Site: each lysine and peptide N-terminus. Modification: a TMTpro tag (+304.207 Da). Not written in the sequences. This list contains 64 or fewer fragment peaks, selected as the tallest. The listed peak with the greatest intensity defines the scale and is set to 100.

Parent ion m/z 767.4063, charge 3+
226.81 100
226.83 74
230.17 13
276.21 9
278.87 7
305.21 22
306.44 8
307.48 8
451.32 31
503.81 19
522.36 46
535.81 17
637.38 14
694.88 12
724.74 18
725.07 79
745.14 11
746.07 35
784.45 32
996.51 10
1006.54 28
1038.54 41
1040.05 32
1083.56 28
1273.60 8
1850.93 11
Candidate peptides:
1) M(ox)KGEM(ox)PSDFDAK	secure
Modifications: oxidation on M1 and oxidation on M5
Monoisotopic mass: 2299.2010 Da
Share of listed intensity explained: 31%
Cleavages seen: 6 of 11
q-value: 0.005
Precursor neutral mass: 2299.197 Da
Interpreted peaks:
y1: 451.32
y2: 522.36
y3: 637.38
y4: 784.45
y7: 1083.56
b4^2: 535.81
p-64^3: 746.07
intact tag: 305.21

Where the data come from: Enzyme: trypsin. Instrument: Orbitrap Fusion Lumos.